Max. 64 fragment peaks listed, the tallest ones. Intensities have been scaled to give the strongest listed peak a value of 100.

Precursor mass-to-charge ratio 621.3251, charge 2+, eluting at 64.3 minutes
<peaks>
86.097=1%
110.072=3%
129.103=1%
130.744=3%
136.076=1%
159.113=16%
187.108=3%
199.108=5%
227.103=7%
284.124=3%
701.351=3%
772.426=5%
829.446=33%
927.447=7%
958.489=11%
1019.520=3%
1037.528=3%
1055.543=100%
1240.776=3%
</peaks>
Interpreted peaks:
- y5, 772.43
- y6 +G, 829.45
- y7 +E, 958.49
- y8 +P, 1055.54
- b2 +SV, 187.11
- y1-H2O, 129.10
- y8-H2O, 1037.53
- a2, 159.11
- internal PE-CO, 199.11
- internal PE, 227.10
- internal PEG, 284.12
Peptide call: SVPEGPWWRK
Posterior probability: 90%
Not ruled out: none in contention
Modified residues: none; Error: +0.3 ppm; Share of listed intensity explained: 89%; Bonds covered: 4 of 9; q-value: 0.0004; Protein: ATP-binding cassette sub-family G member 1 (ABCG1, P45844); Location: 85-94; Observed mass: 1240.636 Da; Order not fixed by the main ion series: S1-V2, P6-K10

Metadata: Derived from Homo sapiens. Recorded for this sample: material: ovarian tumor tissue; clinical group: high-grade serous ovarian carcinoma; extract: MHC class I immunoprecipitated peptides (W6/32). No protease step here; the peptides were measured undigested. Instrument = Q Exactive HF.